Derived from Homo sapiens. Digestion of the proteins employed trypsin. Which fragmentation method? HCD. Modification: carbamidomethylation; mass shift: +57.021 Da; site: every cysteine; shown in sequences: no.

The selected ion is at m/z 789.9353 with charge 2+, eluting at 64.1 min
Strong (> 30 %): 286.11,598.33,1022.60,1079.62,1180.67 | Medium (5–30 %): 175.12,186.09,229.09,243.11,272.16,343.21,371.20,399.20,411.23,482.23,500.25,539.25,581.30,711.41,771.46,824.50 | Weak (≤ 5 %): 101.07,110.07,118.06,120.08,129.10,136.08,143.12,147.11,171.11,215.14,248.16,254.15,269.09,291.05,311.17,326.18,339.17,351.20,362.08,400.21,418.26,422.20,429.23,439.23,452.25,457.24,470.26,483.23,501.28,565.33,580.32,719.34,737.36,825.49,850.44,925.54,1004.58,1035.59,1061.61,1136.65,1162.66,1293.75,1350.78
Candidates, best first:
* [+43.0058]-GQGLTGPTLLPGTPAR [0.99]
Formula: C68H115N21O22
Precursor mass error: +2.2 ppm
Neutral mass: 1577.856 Da
Residues the ladder does not order: G1-Q2, G12-T13, P14-A15
Marked peaks:
101.07  Q immonium
143.12  int(GL-CO)
171.11  int(GL)
175.12  y1+
186.09  int(QG)
215.14  int(LT)
229.09  b2+
254.15  int(GLT-H2O)
269.09  b3-NH3+
272.16  int(GLT)
286.11  b3+
326.18  y3-NH3+
343.21  y3+
371.20  a4+
399.20  b4+
482.23  b5-H2O+
500.25  b5+
501.28  y5+
539.25  b6-H2O+
580.32  y6-H2O+
581.30  y6-NH3+
598.33  y6+
711.41  y7+
737.36  b8-H2O+
824.50  y8+
850.44  b9-H2O+
925.54  y9+
1004.58  y10-H2O+
1022.60  y10+
1061.61  y11-H2O+
1079.62  y11+
1162.66  y12-H2O+
1180.67  y12+
1293.75  y13+
1350.78  y14+